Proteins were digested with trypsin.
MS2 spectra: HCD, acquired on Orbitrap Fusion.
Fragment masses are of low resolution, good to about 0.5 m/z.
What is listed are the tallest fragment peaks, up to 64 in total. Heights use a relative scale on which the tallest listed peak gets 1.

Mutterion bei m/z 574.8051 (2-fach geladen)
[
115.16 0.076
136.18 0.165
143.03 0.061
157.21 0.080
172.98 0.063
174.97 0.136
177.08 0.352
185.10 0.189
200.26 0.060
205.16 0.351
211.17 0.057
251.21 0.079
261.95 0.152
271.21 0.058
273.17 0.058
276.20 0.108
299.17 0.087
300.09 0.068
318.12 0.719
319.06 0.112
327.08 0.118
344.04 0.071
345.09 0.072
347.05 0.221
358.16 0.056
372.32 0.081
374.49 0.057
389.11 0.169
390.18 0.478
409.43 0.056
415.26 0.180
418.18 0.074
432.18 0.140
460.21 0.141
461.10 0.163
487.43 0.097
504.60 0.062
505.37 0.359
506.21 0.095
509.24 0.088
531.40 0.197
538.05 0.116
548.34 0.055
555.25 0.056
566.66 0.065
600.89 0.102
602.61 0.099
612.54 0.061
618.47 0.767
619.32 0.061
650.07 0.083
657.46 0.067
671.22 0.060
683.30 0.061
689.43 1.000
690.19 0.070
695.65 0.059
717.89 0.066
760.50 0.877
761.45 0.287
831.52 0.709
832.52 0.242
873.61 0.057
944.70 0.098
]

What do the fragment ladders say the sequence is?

With a charge of 2+, the precursor at m/z 574.8051 amounts to 1147.596 Da as a neutral molecule.

y ions, from the C-terminus, starting at water plus a proton (19.018):
y1 174.97: +155.95 = R
y3 390.18: +215.21 = possibly K/Q + S, or N + T (order not shown)
y4 505.37: +115.19 = D
y5 618.47: +113.10 = L/I
y6 689.43: +70.96 = A
y7 760.50: +71.07 = A
y8 831.52: +71.02 = A
y9 944.70: +113.18 = L/I
Spacing between the final y ion and MH+: 203.90 = possibly F + G, or G + M(+15.99) (order not shown)

b ladder from the N-terminus, baseline proton = 1.007:
b2 205.16: +204.15 = possibly F + G, or G + M(+15.99) (order not shown)
b3 318.12: +112.96 = L/I
b4 389.11: +70.99 = A
b5 460.21: +71.10 = A
b6 531.40: +71.19 = A

Together the steps give [204.15]LAAALD[215.21]R, with each open stretch written as its mass. L is written for L/I.

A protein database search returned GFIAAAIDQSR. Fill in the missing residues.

GF accounts for the 204.15 gap (calc. 204.090).
QS accounts for the 215.21 gap (calc. 215.091).
Calculated mass 1147.599 Da; observed 1147.596 Da.

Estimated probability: 99%
Annotated peaks: y1-H2O at 157.21, y1 at 174.97, a2 at 177.08, b2 at 205.16, b3 at 318.12, b4 at 389.11, y3 at 390.18, b5 at 460.21, y4 at 505.37, y4 isotope at 506.21, b6 at 531.40, y5 at 618.47, y5 isotope at 619.32, y6 at 689.43, y7 at 760.50, y7 isotope at 761.45, y8 at 831.52, y8 isotope at 832.52, y9 at 944.70